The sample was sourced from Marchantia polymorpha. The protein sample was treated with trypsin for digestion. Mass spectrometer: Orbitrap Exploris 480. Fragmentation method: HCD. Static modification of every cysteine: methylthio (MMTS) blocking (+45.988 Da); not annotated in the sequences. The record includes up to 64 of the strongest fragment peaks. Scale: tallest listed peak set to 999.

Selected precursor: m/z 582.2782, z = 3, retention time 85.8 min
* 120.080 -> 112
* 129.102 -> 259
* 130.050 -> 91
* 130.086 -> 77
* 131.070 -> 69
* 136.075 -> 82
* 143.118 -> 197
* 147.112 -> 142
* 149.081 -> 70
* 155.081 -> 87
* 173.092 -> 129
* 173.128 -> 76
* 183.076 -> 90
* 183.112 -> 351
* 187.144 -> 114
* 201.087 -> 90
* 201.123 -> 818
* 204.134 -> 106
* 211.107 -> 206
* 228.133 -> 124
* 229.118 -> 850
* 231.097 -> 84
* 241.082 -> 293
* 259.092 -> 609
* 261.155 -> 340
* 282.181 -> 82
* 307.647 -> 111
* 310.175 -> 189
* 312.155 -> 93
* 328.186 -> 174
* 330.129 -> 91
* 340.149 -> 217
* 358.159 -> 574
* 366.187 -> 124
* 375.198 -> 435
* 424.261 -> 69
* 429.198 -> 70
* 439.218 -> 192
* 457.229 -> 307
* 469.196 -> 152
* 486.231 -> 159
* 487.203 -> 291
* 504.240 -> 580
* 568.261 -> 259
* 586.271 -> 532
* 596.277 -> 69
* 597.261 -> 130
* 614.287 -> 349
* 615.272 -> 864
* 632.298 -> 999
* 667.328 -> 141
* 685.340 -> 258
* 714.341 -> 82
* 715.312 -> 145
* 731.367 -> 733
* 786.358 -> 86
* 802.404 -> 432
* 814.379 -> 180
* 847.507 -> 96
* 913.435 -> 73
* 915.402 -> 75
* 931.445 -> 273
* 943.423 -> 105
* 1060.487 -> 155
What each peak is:
m/z 147.11: y1
m/z 204.13: y2
m/z 261.16: y3
m/z 375.20: y4
m/z 504.24: y5
m/z 632.30: y6
m/z 731.37: y7
m/z 366.19: y7²⁺
m/z 802.40: y8
m/z 931.45: y9
m/z 1060.49: y10
m/z 229.12: b2
m/z 328.19: b3
m/z 457.23: b4
m/z 586.27: b5
m/z 685.34: b6
m/z 814.38: b7
m/z 943.42: b8
m/z 129.10: y1-H2O
m/z 130.09: y1-NH3
m/z 486.23: y5-H2O
m/z 614.29: y6-H2O
m/z 615.27: y6-NH3
m/z 307.65: y6-H2O²⁺
m/z 714.34: y7-NH3
m/z 913.44: y9-H2O
m/z 211.11: b2-H2O
m/z 310.18: b3-H2O
m/z 439.22: b4-H2O
m/z 568.26: b5-H2O
m/z 667.33: b6-H2O
m/z 201.12: a2
m/z 173.09: EA-CO internal
m/z 183.08: EA-H2O internal
m/z 201.09: EA internal
m/z 228.13: VQ internal
m/z 231.10: EE-CO internal
m/z 241.08: EE-H2O internal
m/z 259.09: EE internal
m/z 330.13: EEA internal
m/z 340.15: VEE-H2O internal
m/z 358.16: VEE internal
m/z 429.20: VEEA internal
m/z 487.20: EEVE internal
Best match: EVVEEVEEAVQENGGK (prob. 99%)
PTMs: none
Elemental formula: C72H117N19O31
Calculated mass: 1743.8163 Da
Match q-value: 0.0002
Protein: Nucleolar protein 56 (AXG93_2415s1090, A0A176VUP9)
Position in protein: 566-581
Neutral mass: 1743.813 Da